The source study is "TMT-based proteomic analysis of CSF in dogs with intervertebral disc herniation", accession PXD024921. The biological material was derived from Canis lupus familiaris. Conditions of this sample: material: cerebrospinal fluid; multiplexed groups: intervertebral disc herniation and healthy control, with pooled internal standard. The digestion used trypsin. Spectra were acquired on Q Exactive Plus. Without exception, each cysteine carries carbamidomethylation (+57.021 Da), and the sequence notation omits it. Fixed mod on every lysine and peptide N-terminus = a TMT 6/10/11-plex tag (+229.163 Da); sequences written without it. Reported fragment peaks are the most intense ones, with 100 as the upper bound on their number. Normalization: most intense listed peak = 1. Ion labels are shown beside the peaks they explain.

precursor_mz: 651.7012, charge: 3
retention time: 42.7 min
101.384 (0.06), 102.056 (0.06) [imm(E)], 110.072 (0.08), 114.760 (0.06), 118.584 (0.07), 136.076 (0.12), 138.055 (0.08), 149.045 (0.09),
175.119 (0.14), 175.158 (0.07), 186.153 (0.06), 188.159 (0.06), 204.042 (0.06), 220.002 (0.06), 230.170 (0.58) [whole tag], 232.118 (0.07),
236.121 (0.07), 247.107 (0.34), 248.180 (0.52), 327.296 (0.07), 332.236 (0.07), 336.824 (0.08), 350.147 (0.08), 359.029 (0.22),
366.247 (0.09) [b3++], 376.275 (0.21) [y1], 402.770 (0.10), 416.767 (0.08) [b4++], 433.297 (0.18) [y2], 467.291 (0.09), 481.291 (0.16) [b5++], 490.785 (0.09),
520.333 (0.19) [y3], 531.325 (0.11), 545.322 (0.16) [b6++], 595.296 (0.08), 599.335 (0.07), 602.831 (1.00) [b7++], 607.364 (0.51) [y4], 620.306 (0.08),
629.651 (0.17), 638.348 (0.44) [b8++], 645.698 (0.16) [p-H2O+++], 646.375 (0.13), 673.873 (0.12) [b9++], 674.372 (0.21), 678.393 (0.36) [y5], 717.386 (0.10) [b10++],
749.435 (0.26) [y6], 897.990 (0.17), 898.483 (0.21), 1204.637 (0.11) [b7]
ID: KGSTEQDAASSGK (confidence 99%)
Modifications: only the fixed ones | Matched intensity: 55% | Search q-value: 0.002 | Organism: Canis lupus | Measured neutral mass: 1952.082 Da | Peptide ends: one end was not made by the enzyme